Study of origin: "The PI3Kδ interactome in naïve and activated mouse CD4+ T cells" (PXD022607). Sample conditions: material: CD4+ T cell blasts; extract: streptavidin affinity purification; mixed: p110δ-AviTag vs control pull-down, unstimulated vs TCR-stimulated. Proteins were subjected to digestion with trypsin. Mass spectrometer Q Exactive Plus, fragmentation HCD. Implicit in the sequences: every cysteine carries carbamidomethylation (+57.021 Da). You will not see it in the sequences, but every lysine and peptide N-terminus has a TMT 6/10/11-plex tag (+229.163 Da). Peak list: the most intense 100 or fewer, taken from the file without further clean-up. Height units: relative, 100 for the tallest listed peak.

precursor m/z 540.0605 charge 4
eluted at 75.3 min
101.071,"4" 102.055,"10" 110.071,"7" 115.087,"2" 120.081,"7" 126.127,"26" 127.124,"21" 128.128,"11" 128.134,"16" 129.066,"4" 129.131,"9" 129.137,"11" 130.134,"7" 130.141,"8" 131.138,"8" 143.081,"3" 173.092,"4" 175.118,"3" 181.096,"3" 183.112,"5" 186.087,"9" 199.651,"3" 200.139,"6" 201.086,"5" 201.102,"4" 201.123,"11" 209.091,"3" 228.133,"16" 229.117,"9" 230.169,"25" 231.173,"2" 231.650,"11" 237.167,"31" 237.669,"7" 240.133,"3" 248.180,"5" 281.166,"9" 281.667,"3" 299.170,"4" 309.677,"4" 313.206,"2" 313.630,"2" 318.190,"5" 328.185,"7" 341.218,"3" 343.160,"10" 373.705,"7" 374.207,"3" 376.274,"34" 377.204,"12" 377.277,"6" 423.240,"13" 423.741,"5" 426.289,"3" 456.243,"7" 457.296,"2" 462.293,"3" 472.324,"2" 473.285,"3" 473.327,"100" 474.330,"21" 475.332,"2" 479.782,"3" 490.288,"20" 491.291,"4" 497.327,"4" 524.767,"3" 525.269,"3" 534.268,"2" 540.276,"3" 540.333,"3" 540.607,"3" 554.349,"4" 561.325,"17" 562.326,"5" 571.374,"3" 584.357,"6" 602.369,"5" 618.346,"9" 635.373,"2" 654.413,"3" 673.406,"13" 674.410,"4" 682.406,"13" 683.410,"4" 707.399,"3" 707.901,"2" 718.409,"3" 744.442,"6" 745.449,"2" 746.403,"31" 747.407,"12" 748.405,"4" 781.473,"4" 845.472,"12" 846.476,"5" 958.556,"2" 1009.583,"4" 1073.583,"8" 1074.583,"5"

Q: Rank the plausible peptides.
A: {"M(ox)IAGQVLDINLAAEPK": "99%"}

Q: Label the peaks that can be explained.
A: 376.274 -> y1, 473.327 -> y2, 237.167 -> y2 2+, 602.369 -> y3, 673.406 -> y4, 744.442 -> y5, 377.204 -> b1, 490.288 -> b2, 561.325 -> b3, 618.346 -> b4, 746.403 -> b5, 845.472 -> b6, 958.556 -> b7, 1073.583 -> b8, 584.357 -> y3-H2O, 426.289 -> b2-CH4SO, 497.327 -> b3-CH4SO, 554.349 -> b4-CH4SO, 682.406 -> b5-CH4SO, 781.473 -> b6-CH4SO, 1009.583 -> b8-CH4SO, 462.293 -> a2, 718.409 -> a5, 115.087 -> internal-AA-CO, 129.066 -> internal-AG, 143.081 -> internal-AA, 173.092 -> internal-AE-CO, 186.087 -> internal-GQ, 200.139 -> internal-QV-CO, 201.086 -> internal-AE, 201.123 -> internal-LD-CO, 228.133 -> internal-QV, 229.117 -> internal-LD, 299.170 -> internal-NLA, 328.185 -> internal-VLD, 341.218 -> internal-QVL, 343.160 -> internal-DIN, 456.243 -> internal-QVLD, 101.071 -> immonium Q, 102.055 -> immonium E, 230.169 -> whole tag, 126.127 -> reporter ion, 127.124 -> reporter ion, 128.128 -> reporter ion, 128.134 -> reporter ion, 129.131 -> reporter ion, 129.137 -> reporter ion, 130.134 -> reporter ion, 130.141 -> reporter ion, 131.138 -> reporter ion, 231.173 -> whole tag 13C, 237.669 -> y2 2+ 13C, 377.277 -> y1 13C, 474.330 -> y2 13C, 475.332 -> y2 13C2, 491.291 -> b2 13C, 562.326 -> b3 13C, 674.410 -> y4 13C, 683.410 -> b5-CH4SO 13C, 745.449 -> y5 13C, 747.407 -> b5 13C, 748.405 -> b5 13C2, 846.476 -> b6 13C, 1074.583 -> b8 13C